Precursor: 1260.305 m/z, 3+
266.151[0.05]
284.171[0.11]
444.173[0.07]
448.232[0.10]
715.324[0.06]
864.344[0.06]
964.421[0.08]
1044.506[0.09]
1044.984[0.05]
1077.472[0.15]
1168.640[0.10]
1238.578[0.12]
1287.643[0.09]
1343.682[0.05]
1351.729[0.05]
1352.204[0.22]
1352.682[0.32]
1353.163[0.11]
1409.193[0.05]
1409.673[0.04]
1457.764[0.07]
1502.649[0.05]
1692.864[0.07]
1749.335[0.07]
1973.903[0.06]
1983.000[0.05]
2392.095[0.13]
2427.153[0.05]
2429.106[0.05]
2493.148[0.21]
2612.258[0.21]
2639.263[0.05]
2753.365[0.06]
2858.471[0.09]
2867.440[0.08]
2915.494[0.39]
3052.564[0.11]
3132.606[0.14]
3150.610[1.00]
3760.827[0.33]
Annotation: 284.171 (y2), 1168.640 (y10), 1351.729 (y25++), 2858.471 (y27), 2915.494 (y28), 3052.564 (y29), 444.173 (b4), 864.344 (b8), 1077.472 (b11), 1502.649 (b16), 1973.903 (b20), 3132.606 (y30-NH3), 448.232 (int PHGGV)
Best candidate: (ac)-ASNEADPHGGVPAAADRPAFIPLEANPELMTSLLHK (highly likely)
Chemical formula: C166H260N46O53S
Species: Sordaria macrospora

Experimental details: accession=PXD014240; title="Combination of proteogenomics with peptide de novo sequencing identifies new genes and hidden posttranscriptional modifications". The sample was obtained from Sordaria macrospora. Experimental condition: strain: R19027 (wild type); genotype: wild type; genome: PRJNA391581; material: mycelium; time: 7 days; medium: BMM liquid medium; method: trypsin digestion, pH 8. For digestion, trypsin was used.